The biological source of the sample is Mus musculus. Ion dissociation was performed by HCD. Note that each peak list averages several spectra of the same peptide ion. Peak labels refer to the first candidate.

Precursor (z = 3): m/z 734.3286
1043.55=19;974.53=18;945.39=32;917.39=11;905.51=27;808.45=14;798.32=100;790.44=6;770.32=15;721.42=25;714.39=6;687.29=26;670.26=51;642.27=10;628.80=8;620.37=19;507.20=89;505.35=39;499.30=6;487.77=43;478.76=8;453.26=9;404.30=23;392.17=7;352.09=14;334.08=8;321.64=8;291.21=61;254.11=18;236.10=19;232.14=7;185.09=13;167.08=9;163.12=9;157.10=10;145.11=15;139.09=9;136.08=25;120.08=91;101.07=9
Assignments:
- 291.21: y1 +K[iTRAQ4plex]
- 404.30: y2 +L
- 505.35: y3 +T
- 620.37: y4 +D
- 721.42: y5 +T
- 808.45: y6 +S
- 905.51: y7 +P
- 453.26: y7 2+
- 628.80: y10 2+ +PSS[Phospho]
- 232.14: b1 +[iTRAQ4plex]-S
- 392.17: b2 +C[Carbamidomethyl]
- 507.20: b3 +D
- 670.26: b4 +Y
- 798.32: b5 +Q
- 945.39: b6 +F
- 790.44: y6-H2O
- 974.53: y8-H3PO4
- 487.77: y8-H3PO4 2+
- 642.27: a4
- 770.32: a5
- 917.39: a6
- 157.10: internal-PS-CO
- 167.08: internal-PS-H2O
- 185.09: internal-PS
- 334.08: internal-PSS[Phospho]-H2O
- 352.09: internal-PSS[Phospho]
- 101.07: imm. Q
- 120.08: imm. F
- 136.08: imm. Y
- 145.11: intact tag
Candidate: [iTRAQ4plex]-SC[Carbamidomethyl]DYQFPSS[Phospho]PSTDTLK[iTRAQ4plex] (highly likely, 85%) / [iTRAQ4plex]-SC[Carbamidomethyl]DYQFPS[Phospho]SPSTDTLK[iTRAQ4plex] (less likely, 10%)
Calculated mass: 2199.9639 Da; Order taken from the database: P7-S9